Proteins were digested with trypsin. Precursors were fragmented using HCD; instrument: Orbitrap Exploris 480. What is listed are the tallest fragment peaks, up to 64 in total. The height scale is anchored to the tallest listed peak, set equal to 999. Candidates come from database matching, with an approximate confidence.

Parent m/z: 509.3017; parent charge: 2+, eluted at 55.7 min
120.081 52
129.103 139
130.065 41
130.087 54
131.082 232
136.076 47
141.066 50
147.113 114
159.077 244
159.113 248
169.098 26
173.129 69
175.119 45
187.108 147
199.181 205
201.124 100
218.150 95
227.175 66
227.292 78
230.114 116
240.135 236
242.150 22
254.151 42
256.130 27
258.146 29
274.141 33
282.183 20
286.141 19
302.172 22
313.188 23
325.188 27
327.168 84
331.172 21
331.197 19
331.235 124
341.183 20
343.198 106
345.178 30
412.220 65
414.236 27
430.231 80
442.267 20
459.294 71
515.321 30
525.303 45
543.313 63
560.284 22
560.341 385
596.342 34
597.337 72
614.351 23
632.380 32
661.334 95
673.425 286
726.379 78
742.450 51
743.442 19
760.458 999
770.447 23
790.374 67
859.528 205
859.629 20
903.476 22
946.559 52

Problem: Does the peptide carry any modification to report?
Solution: No.

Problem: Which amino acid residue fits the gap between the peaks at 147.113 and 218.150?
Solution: The residue mass of alanine (A) is 71.037, which matches the gap of 71.037.

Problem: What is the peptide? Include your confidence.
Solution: ASVSITQLAK
Reliability: 0.99

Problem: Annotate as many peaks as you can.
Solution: {"y1-H2O": 129.10, "y1-NH3": 130.09, "a2": 131.08, "b2-H2O": 141.07, "y1": 147.11, "b2": 159.08, "int SV-CO": 159.11, "int SV-H2O": 169.10, "int SV": 187.11, "y2-NH3": 201.12, "y2": 218.15, "int TQ": 230.11, "b3-H2O": 240.14, "int QL": 242.15, "int SVS-H2O": 256.13, "b3": 258.15, "int SVS": 274.14, "int SIT": 302.17, "int QLA": 313.19, "int ITQ-H2O": 325.19, "b4-H2O": 327.17, "y3": 331.24, "int ITQ": 343.20, "b4": 345.18, "int TQLA": 414.24, "int SITQ": 430.23, "y4-NH3": 442.27, "y4": 459.29, "y5-NH3": 543.31, "y5": 560.34, "y6": 673.43, "y7-H2O": 742.45, "y7": 760.46, "y8": 859.53, "y9": 946.56}

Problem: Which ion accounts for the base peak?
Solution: Ion: y7. m/z: 760.458. Corresponds to the last 7 residues (SITQLAK), charge 1+.

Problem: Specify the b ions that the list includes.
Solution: b2, b3 and b4.